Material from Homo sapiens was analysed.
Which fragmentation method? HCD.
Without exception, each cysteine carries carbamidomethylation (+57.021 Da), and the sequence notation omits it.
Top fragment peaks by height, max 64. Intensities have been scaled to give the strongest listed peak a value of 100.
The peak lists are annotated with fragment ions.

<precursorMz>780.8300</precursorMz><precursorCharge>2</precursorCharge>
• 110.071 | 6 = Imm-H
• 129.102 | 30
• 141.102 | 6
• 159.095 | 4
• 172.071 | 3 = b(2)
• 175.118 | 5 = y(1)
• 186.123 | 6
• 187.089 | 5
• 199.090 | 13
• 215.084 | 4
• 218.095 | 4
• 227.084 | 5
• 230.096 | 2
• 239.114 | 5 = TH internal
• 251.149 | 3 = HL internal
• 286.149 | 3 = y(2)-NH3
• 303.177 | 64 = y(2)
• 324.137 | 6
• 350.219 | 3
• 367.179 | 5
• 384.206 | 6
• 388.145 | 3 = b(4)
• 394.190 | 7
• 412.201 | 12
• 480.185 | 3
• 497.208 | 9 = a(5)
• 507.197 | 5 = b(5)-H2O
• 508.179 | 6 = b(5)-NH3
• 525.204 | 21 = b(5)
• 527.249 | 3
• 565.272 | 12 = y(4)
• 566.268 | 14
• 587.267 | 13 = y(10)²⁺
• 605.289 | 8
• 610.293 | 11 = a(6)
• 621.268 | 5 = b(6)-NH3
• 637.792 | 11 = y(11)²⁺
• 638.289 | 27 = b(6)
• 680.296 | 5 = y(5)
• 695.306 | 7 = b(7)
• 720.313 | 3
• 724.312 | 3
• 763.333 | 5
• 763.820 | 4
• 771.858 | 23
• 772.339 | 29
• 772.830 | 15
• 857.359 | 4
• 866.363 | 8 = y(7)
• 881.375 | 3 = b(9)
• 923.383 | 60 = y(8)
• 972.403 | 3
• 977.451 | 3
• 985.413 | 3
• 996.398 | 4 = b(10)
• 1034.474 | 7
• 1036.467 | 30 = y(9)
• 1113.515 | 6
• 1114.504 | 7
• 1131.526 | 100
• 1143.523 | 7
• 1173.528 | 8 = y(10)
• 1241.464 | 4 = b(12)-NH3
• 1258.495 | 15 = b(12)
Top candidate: NGDTHLGGEDFDQR, probability 0.90
Error: -9.4 ppm
Explained intensity: 49%
Backbone bonds with an ion: 10 of 13
Protein: Endoplasmic reticulum chaperone BiP (HSPA5, P11021)
Protein positions: 248-261
Species: Homo sapiens
Measured neutral mass: 1559.645 Da
Order taken from the database: N1-G2, G8-E9, F11-D12